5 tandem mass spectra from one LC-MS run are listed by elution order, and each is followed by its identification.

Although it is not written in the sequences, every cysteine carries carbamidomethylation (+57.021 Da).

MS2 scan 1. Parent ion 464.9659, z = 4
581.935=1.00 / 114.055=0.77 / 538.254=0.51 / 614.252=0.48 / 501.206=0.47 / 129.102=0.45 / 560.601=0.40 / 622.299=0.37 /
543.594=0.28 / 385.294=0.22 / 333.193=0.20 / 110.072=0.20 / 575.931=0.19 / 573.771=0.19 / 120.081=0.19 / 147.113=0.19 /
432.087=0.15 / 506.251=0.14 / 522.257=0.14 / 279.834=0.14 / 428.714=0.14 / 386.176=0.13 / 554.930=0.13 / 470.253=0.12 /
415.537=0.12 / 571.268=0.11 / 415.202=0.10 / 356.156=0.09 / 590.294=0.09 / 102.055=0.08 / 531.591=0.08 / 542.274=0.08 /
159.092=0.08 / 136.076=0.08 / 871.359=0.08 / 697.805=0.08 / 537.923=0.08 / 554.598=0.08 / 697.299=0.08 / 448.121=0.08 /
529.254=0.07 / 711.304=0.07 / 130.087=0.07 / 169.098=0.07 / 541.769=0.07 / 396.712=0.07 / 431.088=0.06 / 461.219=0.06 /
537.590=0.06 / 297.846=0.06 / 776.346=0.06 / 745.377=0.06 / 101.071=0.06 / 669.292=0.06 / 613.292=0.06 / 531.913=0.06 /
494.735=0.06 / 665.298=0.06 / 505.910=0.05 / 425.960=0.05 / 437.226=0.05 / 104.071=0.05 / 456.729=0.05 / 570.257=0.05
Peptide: [Acetyl]-ADNRDPASDQM[Oxidation]KHWK [0.99]
Modifications: acetylation on the N-terminus and oxidation on M11
Molecular formula: C77H117N25O27S
Source protein: Catalase (CAT, P00432)
Peak annotations:
581.935=1.00 "y14^3" / 114.055=0.77 "b1" / 538.254=0.51 "y8^2" / 614.252=0.48 "b5" / 501.206=0.47 "internal DNRD" / 129.102=0.45 "y1-H2O" / 560.601=0.40 "none" / 622.299=0.37 "y10^2" /
543.594=0.28 "y13^3" / 385.294=0.22 "none" / 333.193=0.20 "y2" / 110.072=0.20 "imm H" / 575.931=0.19 "none" / 573.771=0.19 "y9^2" / 120.081=0.19 "none" / 147.113=0.19 "y1" /
432.087=0.15 "none" / 506.251=0.14 "y8-CH4SO^2" / 522.257=0.14 "none" / 279.834=0.14 "none" / 428.714=0.14 "y6-NH3^2" / 386.176=0.13 "internal DNR" / 554.930=0.13 "none" / 470.253=0.12 "y3" /
415.537=0.12 "y10^3 isotope" / 571.268=0.11 "none" / 415.202=0.10 "y10^3" / 356.156=0.09 "b6^2" / 590.294=0.09 "none" / 102.055=0.08 "none" / 531.591=0.08 "none" / 542.274=0.08 "none" /
159.092=0.08 "imm W" / 136.076=0.08 "none" / 871.359=0.08 "none" / 697.805=0.08 "none" / 537.923=0.08 "none" / 554.598=0.08 "none" / 697.299=0.08 "none" / 448.121=0.08 "none" /
529.254=0.07 "y8-H2O^2" / 711.304=0.07 "b6" / 130.087=0.07 "y1-NH3" / 169.098=0.07 "internal PA" / 541.769=0.07 "none" / 396.712=0.07 "none" / 431.088=0.06 "none" / 461.219=0.06 "none" /
537.590=0.06 "none" / 297.846=0.06 "none" / 776.346=0.06 "none" / 745.377=0.06 "y5" / 101.071=0.06 "imm Q" / 669.292=0.06 "none" / 613.292=0.06 "y10-H2O^2" / 531.913=0.06 "none" /
494.735=0.06 "y7^2" / 665.298=0.06 "none" / 505.910=0.05 "none" / 425.960=0.05 "none" / 437.226=0.05 "y6^2" / 104.071=0.05 "none" / 456.729=0.05 "none" / 570.257=0.05 "none"

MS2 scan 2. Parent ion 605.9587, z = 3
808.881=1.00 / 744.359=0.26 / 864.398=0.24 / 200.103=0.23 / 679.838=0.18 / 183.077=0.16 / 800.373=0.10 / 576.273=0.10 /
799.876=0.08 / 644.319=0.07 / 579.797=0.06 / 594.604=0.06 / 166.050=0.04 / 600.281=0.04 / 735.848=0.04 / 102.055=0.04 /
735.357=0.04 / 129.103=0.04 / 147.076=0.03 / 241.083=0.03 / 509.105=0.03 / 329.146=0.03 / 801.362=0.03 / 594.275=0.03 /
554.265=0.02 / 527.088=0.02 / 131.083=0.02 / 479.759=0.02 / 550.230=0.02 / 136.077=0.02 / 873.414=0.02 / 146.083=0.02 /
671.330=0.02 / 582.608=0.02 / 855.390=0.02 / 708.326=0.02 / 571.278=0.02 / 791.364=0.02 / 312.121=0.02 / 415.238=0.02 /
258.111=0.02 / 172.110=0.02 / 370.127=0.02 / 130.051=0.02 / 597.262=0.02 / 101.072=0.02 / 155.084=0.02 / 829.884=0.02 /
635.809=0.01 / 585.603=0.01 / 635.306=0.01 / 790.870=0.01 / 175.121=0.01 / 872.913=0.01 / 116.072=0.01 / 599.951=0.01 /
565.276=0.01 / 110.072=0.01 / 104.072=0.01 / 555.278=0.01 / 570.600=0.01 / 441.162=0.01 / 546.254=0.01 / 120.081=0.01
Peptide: AQEEAEAEERRLQEQ [0.99]
Modifications: none
Molecular formula: C72H118N24O31
Source protein: Neurosecretory protein VGF (VGF, O15240)
Peak annotations:
808.881=1.00 "y13^2" / 744.359=0.26 "y12^2" / 864.398=0.24 "y14-NH3^2" / 200.103=0.23 "b2" / 679.838=0.18 "y11^2" / 183.077=0.16 "b2-NH3" / 800.373=0.10 "y13-NH3^2" / 576.273=0.10 "none" /
799.876=0.08 "y13-H2O^2" / 644.319=0.07 "y10^2" / 579.797=0.06 "y9^2" / 594.604=0.06 "none" / 166.050=0.04 "none" / 600.281=0.04 "precursor-NH3^3" / 735.848=0.04 "y12-NH3^2" / 102.055=0.04 "imm E" /
735.357=0.04 "y12-H2O^2" / 129.103=0.04 "none" / 147.076=0.03 "y1" / 241.083=0.03 "none" / 509.105=0.03 "none" / 329.146=0.03 "b3" / 801.362=0.03 "none" / 594.275=0.03 "none" /
554.265=0.02 "none" / 527.088=0.02 "none" / 131.083=0.02 "none" / 479.759=0.02 "y7^2" / 550.230=0.02 "none" / 136.077=0.02 "none" / 873.414=0.02 "y14^2 isotope" / 146.083=0.02 "none" /
671.330=0.02 "y11-NH3^2" / 582.608=0.02 "none" / 855.390=0.02 "none" / 708.326=0.02 "none" / 571.278=0.02 "y9-NH3^2" / 791.364=0.02 "none" / 312.121=0.02 "b3-NH3" / 415.238=0.02 "y6^2" /
258.111=0.02 "y2-H2O" / 172.110=0.02 "a2" / 370.127=0.02 "none" / 130.051=0.02 "y1-NH3" / 597.262=0.02 "none" / 101.072=0.02 "imm Q" / 155.084=0.02 "none" / 829.884=0.02 "none" /
635.809=0.01 "y10-NH3^2" / 585.603=0.01 "none" / 635.306=0.01 "none" / 790.870=0.01 "none" / 175.121=0.01 "none" / 872.913=0.01 "y14^2" / 116.072=0.01 "none" / 599.951=0.01 "precursor-H2O^3" /
565.276=0.01 "none" / 110.072=0.01 "none" / 104.072=0.01 "none" / 555.278=0.01 "none" / 570.600=0.01 "none" / 441.162=0.01 "b4-NH3" / 546.254=0.01 "none" / 120.081=0.01 "none"

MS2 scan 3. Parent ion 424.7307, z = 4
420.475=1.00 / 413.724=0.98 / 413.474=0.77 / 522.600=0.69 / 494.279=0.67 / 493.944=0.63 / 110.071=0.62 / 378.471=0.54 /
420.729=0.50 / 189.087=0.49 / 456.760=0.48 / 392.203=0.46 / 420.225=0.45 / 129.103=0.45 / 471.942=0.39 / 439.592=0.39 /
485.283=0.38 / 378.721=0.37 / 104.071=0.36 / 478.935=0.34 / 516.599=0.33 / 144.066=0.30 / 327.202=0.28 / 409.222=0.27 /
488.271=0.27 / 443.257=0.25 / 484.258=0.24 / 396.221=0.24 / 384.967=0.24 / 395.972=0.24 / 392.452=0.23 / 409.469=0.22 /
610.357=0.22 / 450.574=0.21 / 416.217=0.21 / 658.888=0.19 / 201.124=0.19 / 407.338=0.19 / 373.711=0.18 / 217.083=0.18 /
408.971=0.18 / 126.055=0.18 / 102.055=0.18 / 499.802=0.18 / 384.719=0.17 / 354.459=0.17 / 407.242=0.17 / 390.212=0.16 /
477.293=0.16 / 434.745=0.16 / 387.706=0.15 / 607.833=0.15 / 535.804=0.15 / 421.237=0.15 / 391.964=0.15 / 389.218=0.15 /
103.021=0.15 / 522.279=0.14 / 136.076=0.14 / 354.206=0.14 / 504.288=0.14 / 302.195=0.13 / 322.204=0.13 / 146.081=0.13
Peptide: DTHKSEIAHRFKDL-[Amidated] [0.90]
Modifications: amidation on the C-terminus
Molecular formula: C74H118N24O22
Source protein: Albumin (ALB, P02769)
Peak annotations:
420.475=1.00 "precursor-NH3^4" / 413.724=0.98 "none" / 413.474=0.77 "none" / 522.600=0.69 "b13^3" / 494.279=0.67 "y12^3 isotope" / 493.944=0.63 "y12^3" / 110.071=0.62 "imm H" / 378.471=0.54 "none" /
420.729=0.50 "precursor-NH3^4 isotope" / 189.087=0.49 "a2" / 456.760=0.48 "none" / 392.203=0.46 "none" / 420.225=0.45 "precursor-H2O^4" / 129.103=0.45 "none" / 471.942=0.39 "none" / 439.592=0.39 "none" /
485.283=0.38 "none" / 378.721=0.37 "none" / 104.071=0.36 "none" / 478.935=0.34 "none" / 516.599=0.33 "none" / 144.066=0.30 "none" / 327.202=0.28 "none" / 409.222=0.27 "none" /
488.271=0.27 "none" / 443.257=0.25 "y7^2" / 484.258=0.24 "b12^3" / 396.221=0.24 "y13^4 isotope" / 384.967=0.24 "none" / 395.972=0.24 "y13^4" / 392.452=0.23 "none" / 409.469=0.22 "none" /
610.357=0.22 "none" / 450.574=0.21 "none" / 416.217=0.21 "none" / 658.888=0.19 "none" / 201.124=0.19 "none" / 407.338=0.19 "none" / 373.711=0.18 "none" / 217.083=0.18 "b2" /
408.971=0.18 "none" / 126.055=0.18 "none" / 102.055=0.18 "imm E" / 499.802=0.18 "y8^2" / 384.719=0.17 "none" / 354.459=0.17 "none" / 407.242=0.17 "none" / 390.212=0.16 "none" /
477.293=0.16 "none" / 434.745=0.16 "y7-NH3^2" / 387.706=0.15 "none" / 607.833=0.15 "y10^2" / 535.804=0.15 "none" / 421.237=0.15 "none" / 391.964=0.15 "none" / 389.218=0.15 "none" /
103.021=0.15 "none" / 522.279=0.14 "none" / 136.076=0.14 "none" / 354.206=0.14 "none" / 504.288=0.14 "y4-NH3" / 302.195=0.13 "none" / 322.204=0.13 "none" / 146.081=0.13 "none"

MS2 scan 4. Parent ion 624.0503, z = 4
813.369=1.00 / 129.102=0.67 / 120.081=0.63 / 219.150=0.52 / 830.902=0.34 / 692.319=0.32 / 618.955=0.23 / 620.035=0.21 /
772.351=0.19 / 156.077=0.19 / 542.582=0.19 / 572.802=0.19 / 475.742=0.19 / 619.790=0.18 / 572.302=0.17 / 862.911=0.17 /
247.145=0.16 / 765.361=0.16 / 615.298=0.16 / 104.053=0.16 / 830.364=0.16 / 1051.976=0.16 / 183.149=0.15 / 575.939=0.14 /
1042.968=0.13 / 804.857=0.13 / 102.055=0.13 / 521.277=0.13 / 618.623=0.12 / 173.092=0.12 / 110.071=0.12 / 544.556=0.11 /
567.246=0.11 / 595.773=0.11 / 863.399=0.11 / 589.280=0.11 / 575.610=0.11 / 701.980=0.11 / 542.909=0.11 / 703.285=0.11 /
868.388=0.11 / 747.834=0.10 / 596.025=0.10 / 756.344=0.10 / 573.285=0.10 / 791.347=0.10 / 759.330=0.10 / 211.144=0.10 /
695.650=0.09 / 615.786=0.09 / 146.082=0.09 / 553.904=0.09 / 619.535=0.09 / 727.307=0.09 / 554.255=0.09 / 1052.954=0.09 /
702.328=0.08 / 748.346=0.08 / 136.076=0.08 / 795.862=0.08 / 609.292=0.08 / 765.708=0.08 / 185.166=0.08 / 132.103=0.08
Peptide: AEKRLEGQEEEEDNRDSSMKL [0.90]
Modifications: none
Molecular formula: C99H165N31O42S
Source protein: Chromogranin-A (CHGA, P10645)
Peak annotations:
813.369=1.00 "none" / 129.102=0.67 "none" / 120.081=0.63 "none" / 219.150=0.52 "none" / 830.902=0.34 "none" / 692.319=0.32 "none" / 618.955=0.23 "none" / 620.035=0.21 "none" /
772.351=0.19 "b13^2" / 156.077=0.19 "none" / 542.582=0.19 "none" / 572.802=0.19 "none" / 475.742=0.19 "y8^2" / 619.790=0.18 "precursor-NH3^4" / 572.302=0.17 "none" / 862.911=0.17 "none" /
247.145=0.16 "none" / 765.361=0.16 "none" / 615.298=0.16 "none" / 104.053=0.16 "imm M" / 830.364=0.16 "none" / 1051.976=0.16 "b18^2" / 183.149=0.15 "none" / 575.939=0.14 "none" /
1042.968=0.13 "b18-H2O^2" / 804.857=0.13 "none" / 102.055=0.13 "imm E" / 521.277=0.13 "b9^2" / 618.623=0.12 "none" / 173.092=0.12 "a2" / 110.071=0.12 "none" / 544.556=0.11 "none" /
567.246=0.11 "none" / 595.773=0.11 "none" / 863.399=0.11 "none" / 589.280=0.11 "none" / 575.610=0.11 "none" / 701.980=0.11 "none" / 542.909=0.11 "none" / 703.285=0.11 "none" /
868.388=0.11 "none" / 747.834=0.10 "none" / 596.025=0.10 "none" / 756.344=0.10 "none" / 573.285=0.10 "none" / 791.347=0.10 "y13^2" / 759.330=0.10 "none" / 211.144=0.10 "none" /
695.650=0.09 "none" / 615.786=0.09 "none" / 146.082=0.09 "none" / 553.904=0.09 "none" / 619.535=0.09 "none" / 727.307=0.09 "none" / 554.255=0.09 "none" / 1052.954=0.09 "none" /
702.328=0.08 "none" / 748.346=0.08 "none" / 136.076=0.08 "none" / 795.862=0.08 "none" / 609.292=0.08 "none" / 765.708=0.08 "none" / 185.166=0.08 "none" / 132.103=0.08 "y1"

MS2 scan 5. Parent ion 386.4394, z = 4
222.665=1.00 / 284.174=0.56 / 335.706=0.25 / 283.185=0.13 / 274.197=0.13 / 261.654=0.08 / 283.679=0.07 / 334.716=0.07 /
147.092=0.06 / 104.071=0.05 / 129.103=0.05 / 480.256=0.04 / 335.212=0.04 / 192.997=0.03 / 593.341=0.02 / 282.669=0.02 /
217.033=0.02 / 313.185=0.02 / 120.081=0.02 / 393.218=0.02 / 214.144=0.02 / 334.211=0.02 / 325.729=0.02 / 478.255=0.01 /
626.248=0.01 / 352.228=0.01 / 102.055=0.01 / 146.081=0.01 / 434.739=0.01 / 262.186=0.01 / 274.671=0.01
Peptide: DNRDSSM[Oxidation]KLSFRA [0.90]
Modifications: oxidation on M7
Molecular formula: C62H103N21O23S
Source protein: Chromogranin-A (CHGA, P10645)
Peak annotations:
222.665=1.00 "none" / 284.174=0.56 "none" / 335.706=0.25 "none" / 283.185=0.13 "none" / 274.197=0.13 "none" / 261.654=0.08 "none" / 283.679=0.07 "none" / 334.716=0.07 "none" /
147.092=0.06 "none" / 104.071=0.05 "none" / 129.103=0.05 "none" / 480.256=0.04 "y4" / 335.212=0.04 "none" / 192.997=0.03 "none" / 593.341=0.02 "y5" / 282.669=0.02 "none" /
217.033=0.02 "none" / 313.185=0.02 "none" / 120.081=0.02 "imm F" / 393.218=0.02 "none" / 214.144=0.02 "none" / 334.211=0.02 "none" / 325.729=0.02 "none" / 478.255=0.01 "y8^2" /
626.248=0.01 "none" / 352.228=0.01 "none" / 102.055=0.01 "none" / 146.081=0.01 "none" / 434.739=0.01 "y7^2" / 262.186=0.01 "none" / 274.671=0.01 "none"

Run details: The sample was prepared from Homo sapiens. The sample: genotype: wild type. A protease was not used on the sample before the peptides were measured. MS/MS acquired on Orbitrap Exploris 480.